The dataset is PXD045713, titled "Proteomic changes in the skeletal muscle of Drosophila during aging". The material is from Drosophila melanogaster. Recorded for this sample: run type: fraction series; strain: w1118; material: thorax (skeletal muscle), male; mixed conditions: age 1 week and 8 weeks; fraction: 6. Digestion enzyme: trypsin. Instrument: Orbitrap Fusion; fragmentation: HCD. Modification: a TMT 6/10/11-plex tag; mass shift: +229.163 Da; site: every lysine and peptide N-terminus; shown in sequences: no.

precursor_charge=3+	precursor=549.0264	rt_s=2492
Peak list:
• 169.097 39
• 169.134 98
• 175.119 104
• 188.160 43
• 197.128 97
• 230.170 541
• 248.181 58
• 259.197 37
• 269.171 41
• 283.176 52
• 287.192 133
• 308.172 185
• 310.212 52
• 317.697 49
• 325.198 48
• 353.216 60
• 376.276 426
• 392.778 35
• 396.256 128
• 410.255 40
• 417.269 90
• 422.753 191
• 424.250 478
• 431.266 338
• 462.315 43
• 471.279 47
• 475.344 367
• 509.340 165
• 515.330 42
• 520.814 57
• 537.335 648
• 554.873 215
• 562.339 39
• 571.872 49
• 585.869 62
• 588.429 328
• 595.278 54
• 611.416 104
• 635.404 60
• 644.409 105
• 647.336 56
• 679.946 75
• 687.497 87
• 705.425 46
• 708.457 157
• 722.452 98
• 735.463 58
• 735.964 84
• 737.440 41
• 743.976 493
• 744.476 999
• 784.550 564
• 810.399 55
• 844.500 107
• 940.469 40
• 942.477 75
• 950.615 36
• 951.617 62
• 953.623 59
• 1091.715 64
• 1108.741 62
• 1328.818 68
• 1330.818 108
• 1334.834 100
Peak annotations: y1 = 376.276 | y2 = 475.344 | y3 = 588.429 | y4 = 687.497 | y5 = 784.550 | y5^2+ = 392.778 | y8 = 1108.741 | y8^2+ = 554.873 | y9^2+ = 611.416 | y10^2+ = 679.946 | b1 = 287.192 | b2 = 424.250 | b3 = 537.335 | b3^2+ = 269.171 | b4^2+ = 317.697 | b5 = 705.425 | b5^2+ = 353.216 | b6^2+ = 431.266 | b9^2+ = 585.869 | b10^2+ = 635.404 | y6-NH3^2+ = 462.315 | y8-NH3 = 1091.715 | b6-NH3 = 844.500 | b6-NH3^2+ = 422.753 | b7-NH3^2+ = 471.279 | b8-NH3^2+ = 520.814 | a1 = 259.197 | a2 = 396.256 | a3 = 509.340 | internal-PA = 169.097 | internal-PV-CO = 169.134 | internal-PV = 197.128 | internal-PVI = 310.212 | internal-PAR = 325.198 | cleaved tag = 230.170
Putative peptide: GHLPARPVIVK
Confidence in the match: 99%
Mods: only the fixed ones
Molecular formula: C71[13C]8H135N19[15N]2O16
Calculated monoisotopic mass: 1644.0605 Da
Precursor mass error: -1.9 ppm
Share of listed intensity explained: 63%
Bonds covered: 10 of 10
From protein: Large ribosomal subunit protein uL15 (RpL27A, P41092)
Protein positions: 116-126
Organism: Drosophila melanogaster
Residues whose order the peaks leave open: none